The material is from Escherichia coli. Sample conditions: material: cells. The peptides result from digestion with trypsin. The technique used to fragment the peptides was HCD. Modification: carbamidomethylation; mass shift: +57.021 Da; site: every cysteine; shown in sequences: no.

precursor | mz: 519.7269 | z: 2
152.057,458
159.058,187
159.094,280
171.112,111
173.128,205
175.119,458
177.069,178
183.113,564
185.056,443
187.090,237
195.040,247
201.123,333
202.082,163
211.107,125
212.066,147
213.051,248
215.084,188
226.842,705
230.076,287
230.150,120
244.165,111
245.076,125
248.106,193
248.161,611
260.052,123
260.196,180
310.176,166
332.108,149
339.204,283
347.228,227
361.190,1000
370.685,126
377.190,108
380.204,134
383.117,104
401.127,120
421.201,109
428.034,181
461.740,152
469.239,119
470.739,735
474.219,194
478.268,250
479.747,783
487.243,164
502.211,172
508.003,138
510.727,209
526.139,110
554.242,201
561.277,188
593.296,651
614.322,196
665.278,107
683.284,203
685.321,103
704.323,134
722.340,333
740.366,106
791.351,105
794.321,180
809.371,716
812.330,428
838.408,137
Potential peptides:
  DNSEDMVTK (prob. 99%)
Modified residues: none
Chemical formula: C40H67N11O19S
Explained intensity: 24%
Bonds covered: 6 of 8
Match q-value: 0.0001
Neutral mass: 1037.439 Da
Order not shown by the fragments: D1-N2, T8-K9
Peak annotations: {"809.371": "y7", "593.296": "y5", "248.161": "y2", "722.340": "y6", "230.076": "b2", "478.268": "y4", "213.051": "b2-17", "347.228": "y3", "202.082": "a2", "332.108": "int(SED)", "212.066": "b2-18", "704.323": "y6-18", "230.150": "y2-18"}